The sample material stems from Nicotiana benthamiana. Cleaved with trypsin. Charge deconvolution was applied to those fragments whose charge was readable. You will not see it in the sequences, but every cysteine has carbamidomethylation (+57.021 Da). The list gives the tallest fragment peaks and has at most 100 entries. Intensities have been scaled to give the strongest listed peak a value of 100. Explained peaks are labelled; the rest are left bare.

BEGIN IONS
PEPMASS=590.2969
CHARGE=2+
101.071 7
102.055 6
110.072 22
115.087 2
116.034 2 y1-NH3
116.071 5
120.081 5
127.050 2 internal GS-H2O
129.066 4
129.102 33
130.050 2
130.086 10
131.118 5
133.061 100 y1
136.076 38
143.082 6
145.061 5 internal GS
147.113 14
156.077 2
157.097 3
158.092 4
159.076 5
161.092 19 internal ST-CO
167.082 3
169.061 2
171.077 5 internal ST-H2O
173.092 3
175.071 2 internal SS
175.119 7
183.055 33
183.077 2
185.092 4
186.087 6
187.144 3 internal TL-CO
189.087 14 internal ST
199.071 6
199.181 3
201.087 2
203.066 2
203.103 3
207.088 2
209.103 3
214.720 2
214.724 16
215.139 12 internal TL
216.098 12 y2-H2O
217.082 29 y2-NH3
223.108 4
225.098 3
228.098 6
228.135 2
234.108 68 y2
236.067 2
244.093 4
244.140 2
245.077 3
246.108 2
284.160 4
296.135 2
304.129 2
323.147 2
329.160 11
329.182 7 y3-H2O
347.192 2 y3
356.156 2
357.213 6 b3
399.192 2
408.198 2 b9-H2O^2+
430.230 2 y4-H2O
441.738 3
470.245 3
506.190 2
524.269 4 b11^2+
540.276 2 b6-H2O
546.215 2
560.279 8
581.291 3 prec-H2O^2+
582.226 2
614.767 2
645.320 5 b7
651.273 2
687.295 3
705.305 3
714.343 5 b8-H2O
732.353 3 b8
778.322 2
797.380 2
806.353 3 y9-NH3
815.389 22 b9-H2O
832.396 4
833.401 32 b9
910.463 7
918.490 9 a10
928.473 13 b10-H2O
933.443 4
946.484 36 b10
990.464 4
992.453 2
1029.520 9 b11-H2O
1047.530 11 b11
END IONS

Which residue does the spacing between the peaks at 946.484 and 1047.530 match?
Here the gap is 101.046, a match for threonine (T) with its residue mass of 101.048.

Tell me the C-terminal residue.
Asparagine (N).

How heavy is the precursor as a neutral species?
The neutral mass is 1178.579 Da, from (m/z − 1.00728) × 2.

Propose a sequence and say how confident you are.
KLDGGSSSTLTN
Confidence: confident, 99%

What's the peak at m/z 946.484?
Ion b10 is the peak at m/z 946.484: the first 10 residues (KLDGGSSSTL), charge 1+.